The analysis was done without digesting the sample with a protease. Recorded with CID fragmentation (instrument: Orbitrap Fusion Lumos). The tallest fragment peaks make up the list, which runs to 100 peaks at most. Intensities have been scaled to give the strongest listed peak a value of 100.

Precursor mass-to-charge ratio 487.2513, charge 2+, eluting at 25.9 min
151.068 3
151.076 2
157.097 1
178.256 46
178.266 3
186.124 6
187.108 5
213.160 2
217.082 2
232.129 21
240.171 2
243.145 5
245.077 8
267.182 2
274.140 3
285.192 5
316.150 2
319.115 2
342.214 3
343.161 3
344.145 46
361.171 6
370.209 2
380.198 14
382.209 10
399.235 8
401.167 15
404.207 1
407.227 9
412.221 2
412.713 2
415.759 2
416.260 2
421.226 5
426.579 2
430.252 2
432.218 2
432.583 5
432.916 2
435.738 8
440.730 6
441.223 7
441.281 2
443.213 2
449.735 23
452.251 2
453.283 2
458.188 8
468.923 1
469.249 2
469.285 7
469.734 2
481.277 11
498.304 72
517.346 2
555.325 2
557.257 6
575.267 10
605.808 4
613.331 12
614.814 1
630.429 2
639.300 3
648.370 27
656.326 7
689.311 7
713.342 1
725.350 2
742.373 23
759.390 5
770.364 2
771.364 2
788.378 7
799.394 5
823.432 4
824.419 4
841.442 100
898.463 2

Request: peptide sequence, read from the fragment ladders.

The precursor at m/z 487.2513, charge 2+, has a neutral mass of 972.488 Da.

y fragments, read from the C-terminus, starting with one water and one proton (19.018):
y? 232.129: +213.111 = possibly G + R, or N + V (order not shown)
y? 361.171: +129.042 = E
y? 575.267: +214.096 = possibly D + V (order not shown)
y? 689.311: +114.044 = N
y? 788.378: +99.067 = V
Last y -> MH+ (whole peptide): 185.12 = possibly G + K (order not shown)

Reading the b ions from the N-terminus, with a proton (1.007) as the start:
b2 186.124: +185.117 = possibly G + K (order not shown)
b3 285.192: +99.068 = V
b4 399.235: +114.043 = N
b5 498.304: +99.069 = V
b6 613.331: +115.027 = D
b7 742.373: +129.042 = E
b8 841.442: +99.069 = V
b9 898.463: +57.021 = G
Step from the final b ion to the whole peptide (MH+ - H2O): 57.02 = G

Partial sequence: [gap 185.117]VNVDEVGG.

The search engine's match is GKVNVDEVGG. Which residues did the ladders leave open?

185.117 Da is GK, whose residues add up to 185.116.
Its calculated mass is 972.488 Da, and the precursor gives 972.488.

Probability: 99%
Annotation:
- int. VG, 157.097
- b(2), 186.124
- int. DE-CO, 217.082
- y(3), 232.129
- int. DE, 245.077
- b(3)-H2O, 267.182
- b(3), 285.192
- int. KVN, 342.214
- y(4)-H2O, 343.161
- int. VDE, 344.145
- y(4), 361.171
- b(4)-NH3, 382.209
- b(4), 399.235
- int. DEVG, 401.167
- b(8)-H2O^2, 412.221
- b(8)-NH3^2, 412.713
- b(8)^2, 421.226
- b(9)-H2O^2, 440.730
- b(9)-NH3^2, 441.223
- int. KVNV, 441.281
- int. VDEV, 443.213
- b(9)^2, 449.735
- y(5)-H2O, 458.188
- b(5)-NH3, 481.277
- b(5), 498.304
- y(6)-H2O, 557.257
- y(6), 575.267
- b(6), 613.331
- y(7), 689.311
- b(7)-NH3, 725.350
- b(7), 742.373
- y(8)-H2O, 770.364
- y(8), 788.378
- b(8)-H2O, 823.432
- b(8)-NH3, 824.419
- b(8), 841.442
- b(9), 898.463